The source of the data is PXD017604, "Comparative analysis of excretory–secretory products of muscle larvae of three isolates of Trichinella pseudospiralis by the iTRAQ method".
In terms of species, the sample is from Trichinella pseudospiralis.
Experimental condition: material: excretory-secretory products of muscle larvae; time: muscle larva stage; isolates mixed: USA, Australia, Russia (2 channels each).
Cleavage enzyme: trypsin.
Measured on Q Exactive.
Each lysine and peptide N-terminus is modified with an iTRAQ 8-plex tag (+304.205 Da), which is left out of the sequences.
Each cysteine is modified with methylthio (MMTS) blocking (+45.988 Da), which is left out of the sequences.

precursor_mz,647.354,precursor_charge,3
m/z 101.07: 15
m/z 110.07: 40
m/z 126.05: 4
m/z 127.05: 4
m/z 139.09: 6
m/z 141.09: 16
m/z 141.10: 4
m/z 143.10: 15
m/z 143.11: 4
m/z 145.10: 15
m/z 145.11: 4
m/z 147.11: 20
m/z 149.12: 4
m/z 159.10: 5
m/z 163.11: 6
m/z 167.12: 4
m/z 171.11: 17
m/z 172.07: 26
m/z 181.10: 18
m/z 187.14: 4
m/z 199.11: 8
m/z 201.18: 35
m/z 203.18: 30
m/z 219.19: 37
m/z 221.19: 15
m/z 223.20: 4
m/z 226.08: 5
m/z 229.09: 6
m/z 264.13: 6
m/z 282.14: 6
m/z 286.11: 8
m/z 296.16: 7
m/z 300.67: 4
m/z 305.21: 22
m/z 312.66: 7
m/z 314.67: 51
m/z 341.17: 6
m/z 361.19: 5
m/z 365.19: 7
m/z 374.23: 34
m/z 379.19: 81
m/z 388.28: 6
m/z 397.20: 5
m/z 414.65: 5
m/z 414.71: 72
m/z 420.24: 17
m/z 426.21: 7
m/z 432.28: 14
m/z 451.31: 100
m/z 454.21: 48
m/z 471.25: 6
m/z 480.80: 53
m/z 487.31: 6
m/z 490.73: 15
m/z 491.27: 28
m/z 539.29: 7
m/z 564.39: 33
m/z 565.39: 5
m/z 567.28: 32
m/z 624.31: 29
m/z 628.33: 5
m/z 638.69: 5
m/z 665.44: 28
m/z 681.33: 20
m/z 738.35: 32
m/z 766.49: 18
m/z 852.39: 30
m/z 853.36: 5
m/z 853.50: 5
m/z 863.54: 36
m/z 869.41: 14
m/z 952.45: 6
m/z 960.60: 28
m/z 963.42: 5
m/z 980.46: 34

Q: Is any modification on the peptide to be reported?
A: None to report.

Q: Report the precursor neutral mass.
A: 1939.040 Da, the result of (m/z minus 1.00728) times 3.

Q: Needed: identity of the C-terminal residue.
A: Lysine (K).

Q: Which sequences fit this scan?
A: CLGGGNQPPTTIK [99%]

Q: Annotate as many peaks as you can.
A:
mz,ion
101.07,imm(Q)
171.11,int LG
172.07,int GN
181.10,int PT-H2O
199.11,int PT
229.09,int GGN
286.11,int GGGN
296.16,int PPT
305.21,intact tag
397.20,int PPTT
426.21,a_1
432.28,y_5^2
451.31,y_1
454.21,b_1
480.80,y_6^2
539.29,a_2
564.39,y_2
567.28,b_2
624.31,b_3
665.44,y_3
681.33,b_4
738.35,b_5
766.49,y_4
852.39,b_6
863.54,y_5
960.60,y_6
963.42,b_7-NH3
980.46,b_7

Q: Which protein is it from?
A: Uncharacterized protein (T4A_5203, A0A0V1JQJ5), residues 239 to 251 (other genes whose proteins hold it: 2).

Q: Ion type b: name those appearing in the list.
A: b1, b2, b3, b4, b5, b6 and b7.

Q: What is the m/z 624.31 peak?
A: Identity of m/z 624.31: b_3 - the first 3 residues (CLG), charge 1+.

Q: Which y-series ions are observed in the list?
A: y1, y2, y3, y4, y5 and y6.